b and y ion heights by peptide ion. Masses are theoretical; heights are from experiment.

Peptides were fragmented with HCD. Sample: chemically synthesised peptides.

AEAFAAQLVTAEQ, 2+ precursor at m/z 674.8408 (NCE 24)
147.076(1000) y1
448.204(689) y4
276.119(365) y2
660.356(314) y6
802.409(294) b8
901.478(282) b9
547.272(258) y5
272.124(213) b3
689.325(206) b7
201.087(195) b2
347.156(193) y3
561.267(193) b6
490.230(164) b5
788.415(133) y7
419.193(97) b4
1002.525(97) b10
1202.605(87) b12
859.452(78) y8
1073.563(44) b11
930.489(32) y9
1077.557(21) y10
1148.595(6) y11

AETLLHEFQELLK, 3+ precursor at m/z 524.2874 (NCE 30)
685.888(1000) y11^2
201.087(274) b2
522.280(224) y8^2
578.822(219) y9^2
750.409(188) y12^2
635.364(128) y10^2
147.113(83) y1
906.493(73) y7
1043.552(63) y8
777.451(63) y6
302.135(36) b3
187.144(34) y3^2
260.197(34) y2
630.382(31) y5
502.324(22) y4
1156.636(21) y9
373.281(20) y3

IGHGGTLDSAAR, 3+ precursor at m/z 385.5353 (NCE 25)
519.252(1000) y5
404.225(989) y4
523.262(606) b6
317.193(418) y3
246.156(378) y2
376.190(124) b8^2
175.119(122) y1
636.346(118) b7
202.616(90) y4^2
751.373(68) b8
308.172(65) b3
521.257(59) y11^2
422.215(41) b5
260.130(39) y5^2
632.336(27) y6
365.193(23) b4
419.706(20) b9^2
318.677(18) b7^2
262.135(14) b6^2
316.672(14) y6^2
159.100(12) y3^2
838.405(11) b9
847.427(7) y9
492.746(7) y10^2
171.113(5) b2
490.743(2) b11^2
790.405(1) y8
211.611(1) b5^2

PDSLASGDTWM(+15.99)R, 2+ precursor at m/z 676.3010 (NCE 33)
300.119(1000) b3
213.087(718) b2
939.399(614) y8
868.362(608) y7
781.330(247) y6
413.203(208) b4
609.281(204) y4
175.119(188) y1
1139.515(169) y10
1254.542(133) y11
484.240(117) b5
1052.483(109) y9
508.234(61) y3
724.308(57) y5
322.154(41) y2
571.272(38) b6
570.261(19) y10^2
391.169(17) y6^2

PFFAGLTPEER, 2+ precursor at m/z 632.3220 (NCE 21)
245.128(1000) b2
1019.516(999) y9
801.410(932) y7
633.340(876) b6
463.234(717) b4
631.305(646) y5
392.197(628) b3
530.257(610) y4
872.447(511) y8
744.389(379) y6
510.261(311) y9^2
520.255(281) b5
734.387(278) b7
1166.584(185) y10

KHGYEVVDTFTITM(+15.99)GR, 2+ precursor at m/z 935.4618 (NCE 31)
871.414(1000) y15^2
266.161(486) b2
1604.762(273) y14
1057.498(255) y9
928.452(248) b8
1156.567(217) y10
942.471(209) y8
714.357(175) b6
1384.678(165) y12
813.425(151) b7
1255.635(141) y11
615.289(135) b5
486.246(118) b4
323.183(55) b3
175.119(55) y1
480.223(35) y4

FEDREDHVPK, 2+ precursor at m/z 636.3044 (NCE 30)
244.166(1000) y2
1028.443(776) b8
929.375(253) b7
792.316(222) b6
465.191(181) b7^2
147.113(73) y1
514.725(64) b8^2
498.249(60) y8^2
480.293(40) y4
343.234(36) y3
563.252(22) b9^2
440.735(21) y7^2
677.289(7) b5
277.118(5) b2
548.246(4) b4
562.770(4) y9^2

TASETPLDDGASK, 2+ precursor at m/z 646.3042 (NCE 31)
802.394(1000) y8
1119.516(345) y11
903.442(330) y9
173.092(314) b2
401.701(127) y8^2
362.203(110) y4
477.230(107) y5
1032.484(98) y10
592.257(96) y6
452.225(93) y9^2
260.124(88) b3
389.167(68) b4
234.145(50) y2
490.214(49) b5
705.341(48) y7
147.113(43) y1
587.267(19) b6
305.182(13) y3